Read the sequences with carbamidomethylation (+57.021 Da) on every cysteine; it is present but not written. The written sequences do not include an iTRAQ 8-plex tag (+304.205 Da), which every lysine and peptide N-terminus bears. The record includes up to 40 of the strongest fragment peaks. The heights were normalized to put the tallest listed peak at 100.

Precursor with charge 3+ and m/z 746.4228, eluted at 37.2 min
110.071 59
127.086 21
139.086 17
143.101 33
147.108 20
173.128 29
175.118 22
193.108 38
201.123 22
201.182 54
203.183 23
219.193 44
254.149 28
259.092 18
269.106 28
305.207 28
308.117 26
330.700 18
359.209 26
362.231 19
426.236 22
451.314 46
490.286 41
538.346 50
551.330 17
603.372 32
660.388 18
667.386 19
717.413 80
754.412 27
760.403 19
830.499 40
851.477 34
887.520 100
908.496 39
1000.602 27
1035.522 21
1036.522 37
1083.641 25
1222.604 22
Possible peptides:
1. GAGIGGLGITVEGPSESK (prob. 99%)
Modifications: only the fixed ones
Elemental formula: C83[13C]14H165N25[15N]2O32
Theoretical neutral mass: 2236.2524 Da
Explained intensity: 52%
What each peak is:
110.071 59 unknown
127.086 21 unknown
139.086 17 unknown
143.101 33 unknown
147.108 20 unknown
173.128 29 internal-TV-CO
175.118 22 unknown
193.108 38 unknown
201.123 22 internal-TV
201.182 54 unknown
203.183 23 unknown
219.193 44 unknown
254.149 28 unknown
259.092 18 unknown
269.106 28 unknown
305.207 28 unknown
308.117 26 unknown
330.700 18 unknown
359.209 26 unknown
362.231 19 b1
426.236 22 y5^2
451.314 46 y1
490.286 41 b3
538.346 50 y2
551.330 17 unknown
603.372 32 b4
660.388 18 b5
667.386 19 y3
717.413 80 b6
754.412 27 y4
760.403 19 unknown
830.499 40 b7
851.477 34 y5
887.520 100 b8
908.496 39 y6
1000.602 27 b9
1035.522 21 unknown
1036.522 37 unknown
1083.641 25 b10-H2O
1222.604 22 unknown

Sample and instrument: Peptides were generated by digestion with trypsin. The instrument was Q Exactive.